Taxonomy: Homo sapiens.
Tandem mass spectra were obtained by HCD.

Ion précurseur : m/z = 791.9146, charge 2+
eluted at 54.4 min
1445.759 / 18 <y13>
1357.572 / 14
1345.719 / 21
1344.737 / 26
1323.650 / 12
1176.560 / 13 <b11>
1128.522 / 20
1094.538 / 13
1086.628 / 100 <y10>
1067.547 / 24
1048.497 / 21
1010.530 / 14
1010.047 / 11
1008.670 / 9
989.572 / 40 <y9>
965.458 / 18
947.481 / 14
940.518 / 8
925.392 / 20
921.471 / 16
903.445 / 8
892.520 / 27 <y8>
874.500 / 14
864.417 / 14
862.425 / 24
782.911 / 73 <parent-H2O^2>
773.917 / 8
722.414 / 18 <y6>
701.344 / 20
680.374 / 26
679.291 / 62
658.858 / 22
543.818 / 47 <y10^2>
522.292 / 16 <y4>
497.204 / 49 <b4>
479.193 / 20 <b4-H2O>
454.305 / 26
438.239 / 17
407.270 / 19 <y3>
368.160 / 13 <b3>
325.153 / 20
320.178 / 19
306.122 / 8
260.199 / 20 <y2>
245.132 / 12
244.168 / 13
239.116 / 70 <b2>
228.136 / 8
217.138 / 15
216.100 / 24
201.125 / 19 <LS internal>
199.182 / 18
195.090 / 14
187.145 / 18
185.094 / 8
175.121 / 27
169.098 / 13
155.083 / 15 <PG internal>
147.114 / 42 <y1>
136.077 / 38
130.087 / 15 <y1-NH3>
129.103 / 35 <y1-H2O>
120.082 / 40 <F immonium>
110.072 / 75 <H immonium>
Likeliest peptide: HTEEPPGLSLDFLK (near certain, 99%)
Molecular formula: C72H111N17O23
Cleavages seen: 11 of 13
Protein match: 5-hydroxytryptamine receptor 2C (HTR2C, P28335)
Position in protein: 252-265
Measured neutral mass: 1581.815 Da